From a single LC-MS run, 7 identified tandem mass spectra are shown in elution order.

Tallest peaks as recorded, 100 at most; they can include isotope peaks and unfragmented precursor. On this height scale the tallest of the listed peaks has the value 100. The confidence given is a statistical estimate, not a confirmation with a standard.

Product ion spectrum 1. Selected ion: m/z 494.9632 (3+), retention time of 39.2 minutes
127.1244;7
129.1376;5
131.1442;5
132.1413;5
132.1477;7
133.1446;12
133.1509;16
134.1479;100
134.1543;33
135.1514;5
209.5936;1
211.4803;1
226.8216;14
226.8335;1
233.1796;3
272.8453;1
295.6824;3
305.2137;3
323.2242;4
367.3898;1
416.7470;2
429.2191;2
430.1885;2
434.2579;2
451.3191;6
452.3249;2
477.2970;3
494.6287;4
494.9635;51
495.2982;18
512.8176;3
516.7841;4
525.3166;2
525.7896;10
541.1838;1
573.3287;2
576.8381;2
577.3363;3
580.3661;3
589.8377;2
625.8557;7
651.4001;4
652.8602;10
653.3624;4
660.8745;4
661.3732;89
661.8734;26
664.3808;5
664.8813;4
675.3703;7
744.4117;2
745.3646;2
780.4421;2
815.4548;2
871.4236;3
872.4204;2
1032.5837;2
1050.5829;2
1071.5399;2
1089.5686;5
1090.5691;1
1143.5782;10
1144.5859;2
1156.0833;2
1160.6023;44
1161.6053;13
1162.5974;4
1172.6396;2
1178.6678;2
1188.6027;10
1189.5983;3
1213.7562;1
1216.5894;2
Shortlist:
1) [TMTpro]-ERLEAEK[TMTpro] 85%
Annotated peaks:
| m/z | ion |
|---|---|
| 451.3191 | y1+ |
| 580.3661 | y2+ |
| 651.4001 | y3+ |
| 780.4421 | y4+ |
| 525.3166 | y6++ |
| 434.2579 | b1+ |
| 295.6824 | b2++ |
| 416.7470 | b4++ |
| 516.7841 | b6++ |
| 573.3287 | b2-NH3+ |
| 815.4548 | b4-NH3+ |
| 494.9635 | precursor+++ |
| 305.2137 | intact tag |
| 127.1244 | tag reporter |
| 129.1376 | tag reporter |
| 131.1442 | tag reporter |
| 132.1413 | tag reporter |
| 132.1477 | tag reporter |
| 133.1446 | tag reporter |
| 133.1509 | tag reporter |
| 134.1479 | tag reporter |
| 134.1543 | tag reporter |
| 135.1514 | tag reporter |
| 452.3249 | y1+ isotope |
| 495.2982 | precursor+++ isotope |

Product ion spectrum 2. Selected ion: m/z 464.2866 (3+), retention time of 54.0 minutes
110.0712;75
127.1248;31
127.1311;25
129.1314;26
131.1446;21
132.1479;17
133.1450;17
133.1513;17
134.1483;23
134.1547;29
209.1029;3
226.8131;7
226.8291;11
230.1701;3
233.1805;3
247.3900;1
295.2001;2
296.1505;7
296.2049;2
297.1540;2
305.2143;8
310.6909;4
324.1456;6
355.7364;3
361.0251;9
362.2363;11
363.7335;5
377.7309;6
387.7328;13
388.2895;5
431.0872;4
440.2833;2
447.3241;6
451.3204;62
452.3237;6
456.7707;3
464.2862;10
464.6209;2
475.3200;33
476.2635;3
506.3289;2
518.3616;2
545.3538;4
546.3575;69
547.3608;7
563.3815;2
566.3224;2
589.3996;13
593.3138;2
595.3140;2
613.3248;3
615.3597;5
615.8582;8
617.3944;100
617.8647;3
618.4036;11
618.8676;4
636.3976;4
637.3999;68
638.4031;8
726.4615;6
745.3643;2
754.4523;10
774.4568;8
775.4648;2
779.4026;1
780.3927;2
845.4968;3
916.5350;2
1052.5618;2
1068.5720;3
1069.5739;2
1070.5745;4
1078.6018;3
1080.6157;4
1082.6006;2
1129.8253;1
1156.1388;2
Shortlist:
1) [TMTpro]-GIAAHWK[TMTpro] 99%
Annotated peaks:
| m/z | ion |
|---|---|
| 451.3204 | y1+ |
| 637.3999 | y2+ |
| 774.4568 | y3+ |
| 387.7328 | y3++ |
| 845.4968 | y4+ |
| 916.5350 | y5+ |
| 362.2363 | b1+ |
| 475.3200 | b2+ |
| 546.3575 | b3+ |
| 617.3944 | b4+ |
| 754.4523 | b5+ |
| 377.7309 | b5++ |
| 310.6909 | y2-NH3++ |
| 447.3241 | a2+ |
| 518.3616 | a3+ |
| 589.3996 | a4+ |
| 726.4615 | a5+ |
| 464.2862 | precursor+++ |
| 209.1029 | internal AH |
| 296.1505 | internal HW-CO |
| 324.1456 | internal HW |
| 110.0712 | imm. H |
| 305.2143 | intact tag |
| 127.1248 | tag reporter |
| 127.1311 | tag reporter |
| 129.1314 | tag reporter |
| 131.1446 | tag reporter |
| 132.1479 | tag reporter |
| 133.1450 | tag reporter |
| 133.1513 | tag reporter |
| 134.1483 | tag reporter |
| 134.1547 | tag reporter |
| 297.1540 | internal HW-CO isotope |
| 452.3237 | y1+ isotope |
| 464.6209 | precursor+++ isotope |
| 547.3608 | b3+ isotope |
| 618.4036 | b4+ isotope |
| 638.4031 | y2+ isotope |
| 775.4648 | y3+ isotope |

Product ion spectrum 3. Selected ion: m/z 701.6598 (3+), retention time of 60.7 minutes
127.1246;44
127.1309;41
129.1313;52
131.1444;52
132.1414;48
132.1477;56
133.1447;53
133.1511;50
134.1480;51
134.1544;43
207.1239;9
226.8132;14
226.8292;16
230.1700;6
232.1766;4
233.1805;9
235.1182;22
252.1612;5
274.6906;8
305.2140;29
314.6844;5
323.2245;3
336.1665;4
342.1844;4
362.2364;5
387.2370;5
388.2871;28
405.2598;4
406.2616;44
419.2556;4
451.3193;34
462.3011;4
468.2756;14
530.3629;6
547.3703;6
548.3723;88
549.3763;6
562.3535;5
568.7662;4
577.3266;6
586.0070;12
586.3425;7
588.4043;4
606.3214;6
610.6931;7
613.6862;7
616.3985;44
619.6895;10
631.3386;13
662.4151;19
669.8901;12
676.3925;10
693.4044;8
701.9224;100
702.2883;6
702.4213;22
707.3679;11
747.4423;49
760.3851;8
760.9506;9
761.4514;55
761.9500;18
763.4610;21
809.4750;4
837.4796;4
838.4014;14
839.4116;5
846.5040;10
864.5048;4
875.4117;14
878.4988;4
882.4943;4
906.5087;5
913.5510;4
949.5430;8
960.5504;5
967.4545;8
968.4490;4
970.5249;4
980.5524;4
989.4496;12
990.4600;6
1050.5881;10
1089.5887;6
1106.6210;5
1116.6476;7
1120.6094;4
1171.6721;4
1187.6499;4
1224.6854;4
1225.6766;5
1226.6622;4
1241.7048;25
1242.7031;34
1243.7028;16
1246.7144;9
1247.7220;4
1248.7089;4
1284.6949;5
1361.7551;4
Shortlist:
1) [TMTpro]-YYEDNFEMTTQTTR 90%
Annotated peaks:
| m/z | ion |
|---|---|
| 606.3214 | y5+ |
| 707.3679 | y6+ |
| 838.4014 | y7+ |
| 967.4545 | y8+ |
| 468.2756 | b1+ |
| 631.3386 | b2+ |
| 760.3851 | b3+ |
| 875.4117 | b4+ |
| 989.4496 | b5+ |
| 305.2140 | intact tag |
| 127.1246 | tag reporter |
| 127.1309 | tag reporter |
| 129.1313 | tag reporter |
| 131.1444 | tag reporter |
| 132.1414 | tag reporter |
| 132.1477 | tag reporter |
| 133.1447 | tag reporter |
| 133.1511 | tag reporter |
| 134.1480 | tag reporter |
| 134.1544 | tag reporter |
| 839.4116 | y7+ isotope |
| 990.4600 | b5+ isotope |

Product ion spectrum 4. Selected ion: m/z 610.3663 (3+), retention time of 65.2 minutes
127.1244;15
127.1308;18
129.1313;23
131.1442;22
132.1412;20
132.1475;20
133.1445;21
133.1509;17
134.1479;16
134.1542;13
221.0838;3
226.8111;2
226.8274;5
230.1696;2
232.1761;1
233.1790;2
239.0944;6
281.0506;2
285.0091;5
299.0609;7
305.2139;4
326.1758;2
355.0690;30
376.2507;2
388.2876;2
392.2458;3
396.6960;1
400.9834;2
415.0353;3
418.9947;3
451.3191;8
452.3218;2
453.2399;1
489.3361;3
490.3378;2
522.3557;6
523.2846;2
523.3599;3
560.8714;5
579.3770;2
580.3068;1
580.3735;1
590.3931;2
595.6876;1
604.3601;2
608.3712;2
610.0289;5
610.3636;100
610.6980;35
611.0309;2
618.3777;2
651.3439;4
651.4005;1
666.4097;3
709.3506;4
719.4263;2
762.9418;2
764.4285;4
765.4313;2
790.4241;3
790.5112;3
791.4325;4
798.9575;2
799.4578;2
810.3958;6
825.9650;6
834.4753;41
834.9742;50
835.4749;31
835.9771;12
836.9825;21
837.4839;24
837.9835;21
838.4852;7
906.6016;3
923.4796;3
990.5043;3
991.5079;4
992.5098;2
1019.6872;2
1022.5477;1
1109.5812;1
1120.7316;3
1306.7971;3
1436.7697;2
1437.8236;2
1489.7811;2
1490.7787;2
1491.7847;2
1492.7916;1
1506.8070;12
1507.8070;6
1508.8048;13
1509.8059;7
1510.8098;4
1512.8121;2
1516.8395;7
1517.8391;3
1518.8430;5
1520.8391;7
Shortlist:
1) [TMTpro]-SMGETLVSLK[TMTpro]R 90%
Annotated peaks:
| m/z | ion |
|---|---|
| 906.6016 | y5+ |
| 1019.6872 | y6+ |
| 1120.7316 | y7+ |
| 560.8714 | y7++ |
| 1306.7971 | y9+ |
| 719.4263 | y10++ |
| 392.2458 | b1+ |
| 523.2846 | b2+ |
| 580.3068 | b3+ |
| 709.3506 | b4+ |
| 810.3958 | b5+ |
| 923.4796 | b6+ |
| 1022.5477 | b7+ |
| 1109.5812 | b8+ |
| 590.3931 | y2-NH3+ |
| 790.5112 | y4-NH3+ |
| 604.3601 | precursor-H2O+++ |
| 610.3636 | precursor+++ |
| 305.2139 | intact tag |
| 127.1244 | tag reporter |
| 127.1308 | tag reporter |
| 129.1313 | tag reporter |
| 131.1442 | tag reporter |
| 132.1412 | tag reporter |
| 132.1475 | tag reporter |
| 133.1445 | tag reporter |
| 133.1509 | tag reporter |
| 134.1479 | tag reporter |
| 134.1542 | tag reporter |
| 610.6980 | precursor+++ isotope |
| 611.0309 | precursor+++ 2nd isotope |
Probably mixed in: [TMTpro]-ALEGDAEWEAK[TMTpro] (3+), giving y1+ 451.3191, b2+ 489.3361, y2+ 522.3557, b3+ 618.3777, y3+ 651.4005, b5+ 790.4241, b7+ 990.5043

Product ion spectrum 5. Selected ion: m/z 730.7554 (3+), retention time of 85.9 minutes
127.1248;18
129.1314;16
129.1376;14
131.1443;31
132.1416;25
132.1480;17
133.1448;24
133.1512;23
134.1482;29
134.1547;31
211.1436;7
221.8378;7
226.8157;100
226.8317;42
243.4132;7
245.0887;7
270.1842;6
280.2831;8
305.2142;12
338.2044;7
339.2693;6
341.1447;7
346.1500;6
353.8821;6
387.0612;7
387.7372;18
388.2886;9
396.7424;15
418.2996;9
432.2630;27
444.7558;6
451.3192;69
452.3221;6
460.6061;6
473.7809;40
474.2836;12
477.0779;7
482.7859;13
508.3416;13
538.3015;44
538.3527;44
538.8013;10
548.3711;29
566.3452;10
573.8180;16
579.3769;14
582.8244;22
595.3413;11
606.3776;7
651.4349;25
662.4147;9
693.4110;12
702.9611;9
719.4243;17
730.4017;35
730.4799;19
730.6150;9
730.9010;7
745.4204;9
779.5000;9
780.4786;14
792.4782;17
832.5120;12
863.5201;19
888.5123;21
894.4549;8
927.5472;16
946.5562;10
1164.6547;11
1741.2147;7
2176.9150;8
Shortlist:
1) [TMTpro]-ITSSVATEAVFELSK[TMTpro] 99%
Annotated peaks:
| m/z | ion |
|---|---|
| 451.3192 | y1+ |
| 538.3527 | y2+ |
| 651.4349 | y3+ |
| 780.4786 | y4+ |
| 927.5472 | y5+ |
| 418.2996 | b1+ |
| 606.3776 | b3+ |
| 693.4110 | b4+ |
| 792.4782 | b5+ |
| 863.5201 | b6+ |
| 946.5562 | b7-H2O+ |
| 305.2142 | intact tag |
| 127.1248 | tag reporter |
| 129.1314 | tag reporter |
| 129.1376 | tag reporter |
| 131.1443 | tag reporter |
| 132.1416 | tag reporter |
| 132.1480 | tag reporter |
| 133.1448 | tag reporter |
| 133.1512 | tag reporter |
| 134.1482 | tag reporter |
| 134.1547 | tag reporter |
| 452.3221 | y1+ isotope |

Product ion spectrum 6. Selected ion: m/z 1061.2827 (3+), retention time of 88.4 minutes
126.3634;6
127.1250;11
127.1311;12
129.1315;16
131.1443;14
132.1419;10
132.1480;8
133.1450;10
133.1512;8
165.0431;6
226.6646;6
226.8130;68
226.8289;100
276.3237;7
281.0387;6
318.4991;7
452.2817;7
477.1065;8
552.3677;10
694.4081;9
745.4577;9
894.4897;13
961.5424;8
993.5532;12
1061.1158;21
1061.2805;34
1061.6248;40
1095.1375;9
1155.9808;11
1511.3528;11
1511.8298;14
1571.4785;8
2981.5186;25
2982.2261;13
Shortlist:
1) [TMTpro]-FIEAEVPGK[TMTpro]VENVSFYVLTK[TMTpro] 90%
Annotated peaks:
| m/z | ion |
|---|---|
| 552.3677 | y2+ |
| 1095.1375 | y14++ |
| 452.2817 | b1+ |
| 694.4081 | b3+ |
| 894.4897 | b5+ |
| 993.5532 | b6+ |
| 961.5424 | b12++ |
| 1061.2805 | precursor+++ |
| 127.1250 | tag reporter |
| 127.1311 | tag reporter |
| 129.1315 | tag reporter |
| 131.1443 | tag reporter |
| 132.1419 | tag reporter |
| 132.1480 | tag reporter |
| 133.1450 | tag reporter |
| 133.1512 | tag reporter |

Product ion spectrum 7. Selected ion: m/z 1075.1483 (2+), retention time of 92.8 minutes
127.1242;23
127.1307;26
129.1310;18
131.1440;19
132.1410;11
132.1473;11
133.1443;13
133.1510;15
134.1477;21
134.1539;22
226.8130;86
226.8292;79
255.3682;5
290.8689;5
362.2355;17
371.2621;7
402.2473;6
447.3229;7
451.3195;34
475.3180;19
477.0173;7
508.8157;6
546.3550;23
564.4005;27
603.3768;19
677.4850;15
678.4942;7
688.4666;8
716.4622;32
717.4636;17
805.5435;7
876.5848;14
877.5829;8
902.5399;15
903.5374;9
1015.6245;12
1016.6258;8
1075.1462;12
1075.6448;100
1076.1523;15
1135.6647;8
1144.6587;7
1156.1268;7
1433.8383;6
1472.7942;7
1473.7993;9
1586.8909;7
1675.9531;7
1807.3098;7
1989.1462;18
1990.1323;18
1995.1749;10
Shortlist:
1) [TMTpro]-GIAGIWLEEAQILK[TMTpro] 99%
Annotated peaks:
| m/z | ion |
|---|---|
| 451.3195 | y1+ |
| 564.4005 | y2+ |
| 677.4850 | y3+ |
| 805.5435 | y4+ |
| 876.5848 | y5+ |
| 1433.8383 | y9+ |
| 362.2355 | b1+ |
| 475.3180 | b2+ |
| 546.3550 | b3+ |
| 603.3768 | b4+ |
| 716.4622 | b5+ |
| 902.5399 | b6+ |
| 1015.6245 | b7+ |
| 1144.6587 | b8+ |
| 1472.7942 | b11+ |
| 1586.8909 | y11-NH3+ |
| 447.3229 | a2+ |
| 688.4666 | a5+ |
| 1075.1462 | precursor++ |
| 127.1242 | tag reporter |
| 127.1307 | tag reporter |
| 129.1310 | tag reporter |
| 131.1440 | tag reporter |
| 132.1410 | tag reporter |
| 132.1473 | tag reporter |
| 133.1443 | tag reporter |
| 133.1510 | tag reporter |
| 134.1477 | tag reporter |
| 134.1539 | tag reporter |
| 678.4942 | y3+ isotope |
| 717.4636 | b5+ isotope |
| 877.5829 | y5+ isotope |
| 903.5374 | b6+ isotope |
| 1016.6258 | b7+ isotope |
| 1473.7993 | b11+ isotope |

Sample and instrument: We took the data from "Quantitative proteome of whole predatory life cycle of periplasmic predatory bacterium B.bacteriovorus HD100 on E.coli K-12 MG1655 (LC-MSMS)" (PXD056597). Sampled organism(s): Bdellovibrio bacteriovorus HD100. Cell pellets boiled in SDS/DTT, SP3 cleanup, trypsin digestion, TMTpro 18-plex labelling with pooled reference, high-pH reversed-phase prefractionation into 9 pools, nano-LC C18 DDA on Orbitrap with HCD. Sample details: strain: HD100 and K-12 MG1655; material: cell pellet; genotype: wild type; medium: Ca/HEPES buffer. Digested with trypsin. The instrument used was Orbitrap Fusion Lumos.